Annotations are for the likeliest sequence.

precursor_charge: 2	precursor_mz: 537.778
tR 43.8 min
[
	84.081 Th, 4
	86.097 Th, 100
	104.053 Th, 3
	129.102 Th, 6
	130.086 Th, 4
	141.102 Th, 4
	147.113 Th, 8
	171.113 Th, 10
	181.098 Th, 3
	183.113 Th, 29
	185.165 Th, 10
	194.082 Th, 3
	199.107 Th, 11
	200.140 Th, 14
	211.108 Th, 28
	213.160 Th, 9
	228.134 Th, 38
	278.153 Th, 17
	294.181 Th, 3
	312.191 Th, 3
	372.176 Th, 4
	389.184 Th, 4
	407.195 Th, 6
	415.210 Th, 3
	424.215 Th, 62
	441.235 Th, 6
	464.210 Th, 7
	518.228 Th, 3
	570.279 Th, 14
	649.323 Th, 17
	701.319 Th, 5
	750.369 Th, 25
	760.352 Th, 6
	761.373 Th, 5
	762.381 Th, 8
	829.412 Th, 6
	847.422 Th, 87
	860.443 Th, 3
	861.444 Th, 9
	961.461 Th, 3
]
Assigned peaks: y1 = 147.11, y2 = 278.15, y3 = 407.20, y5 = 649.32, y6 = 750.37, y7 = 847.42, y7^2 = 424.22, y8 = 961.46, b2 = 228.13, y1-H2O = 129.10, y1-NH3 = 130.09, y3-H2O = 389.18, y4-H2O = 518.23, y7-H2O = 829.41, y7-H2O^2 = 415.21, b2-NH3 = 211.11, a2 = 200.14, PT-CO internal = 171.11, PT-H2O internal = 181.10, PT internal = 199.11, PTI-H2O internal = 294.18, PTI internal = 312.19, IEE internal = 372.18, PTIE internal = 441.24, PTIEE internal = 570.28, PTIEEM internal = 701.32, imm K-NH3 = 84.08, imm L/I = 86.10, imm M = 104.05
Proposed peptides:
* LNPTIEEMK (99%)
Modified residues: none
Molecular formula: C46H79N11O16S
Calculated monoisotopic mass: 1073.5427 Da
Cleavages seen: 7 of 8
Residues whose order the peaks leave open: I5-E6

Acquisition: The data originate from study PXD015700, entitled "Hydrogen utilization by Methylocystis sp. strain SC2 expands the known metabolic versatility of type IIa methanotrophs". Sample origin: Methylocystis hydrogenophila. Experimental condition: strain: SC2; material: cells. The protease used was trypsin. Instrument: Q Exactive.